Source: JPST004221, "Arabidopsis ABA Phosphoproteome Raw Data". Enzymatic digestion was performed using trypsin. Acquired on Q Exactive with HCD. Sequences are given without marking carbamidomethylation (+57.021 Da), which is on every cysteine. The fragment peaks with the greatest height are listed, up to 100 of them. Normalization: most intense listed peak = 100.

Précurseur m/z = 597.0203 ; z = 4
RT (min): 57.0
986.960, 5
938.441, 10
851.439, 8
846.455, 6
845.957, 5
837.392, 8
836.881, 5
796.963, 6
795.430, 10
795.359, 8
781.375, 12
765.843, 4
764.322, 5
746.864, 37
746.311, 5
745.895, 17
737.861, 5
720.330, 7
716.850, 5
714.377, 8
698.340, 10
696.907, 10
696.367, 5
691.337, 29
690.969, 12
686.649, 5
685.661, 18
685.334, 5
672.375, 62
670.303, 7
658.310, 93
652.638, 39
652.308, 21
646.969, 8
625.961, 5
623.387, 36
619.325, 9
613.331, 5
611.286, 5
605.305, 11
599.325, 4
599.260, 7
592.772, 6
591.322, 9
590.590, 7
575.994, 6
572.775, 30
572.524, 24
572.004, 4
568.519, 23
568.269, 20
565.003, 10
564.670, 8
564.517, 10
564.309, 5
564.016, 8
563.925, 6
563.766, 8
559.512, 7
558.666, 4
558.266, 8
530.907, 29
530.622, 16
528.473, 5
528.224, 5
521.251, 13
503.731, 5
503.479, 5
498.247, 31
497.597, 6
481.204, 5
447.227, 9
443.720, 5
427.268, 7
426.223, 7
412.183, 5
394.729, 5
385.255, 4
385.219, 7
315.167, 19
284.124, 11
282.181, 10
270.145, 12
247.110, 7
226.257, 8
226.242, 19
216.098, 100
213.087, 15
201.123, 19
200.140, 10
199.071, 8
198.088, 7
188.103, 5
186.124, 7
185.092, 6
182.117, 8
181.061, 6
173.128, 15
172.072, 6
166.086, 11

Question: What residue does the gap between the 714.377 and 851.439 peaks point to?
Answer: The gap is 137.062, which matches histidine (H), residue mass 137.059.

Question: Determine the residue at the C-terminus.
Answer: It is lysine (K).

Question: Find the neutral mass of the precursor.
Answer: 2384.052 Da; that is (m/z − 1.00728) times 4.

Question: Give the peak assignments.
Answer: 216.098 = b2, 746.864 = y13^2+, 498.247 = y13^3+, 572.775 = precursor-H3PO4^4+ isotope, 572.524 = precursor-H3PO4^4+, 315.167 = b3, 690.969 = y18^3+, 781.375 = y14-H3PO4^2+, 284.124 = int PDA, 605.305 = y10^2+, 698.340 = y12^2+, 938.441 = y17-H3PO4^2+, 714.377 = y6, 795.359 = b8-H3PO4, 199.071 = b2-NH3, 851.439 = y7, 198.088 = b2-H2O, 426.223 = y7^2+, 385.219 = y3, 613.331 = y5, 412.183 = int PDAQ, 986.960 = y18-H3PO4^2+, 188.103 = a2, 696.367 = y6-H2O, 737.861 = y13-H2O^2+

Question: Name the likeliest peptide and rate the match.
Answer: TNVPDAQS(ph)PGEMNLHTVETHK
Posterior probability: 99%
Could also be: none found

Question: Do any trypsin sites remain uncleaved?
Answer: No.

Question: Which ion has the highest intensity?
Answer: m/z: 216.098 | Ion: b2 | Description: the first 2 residues (TN), charge 1+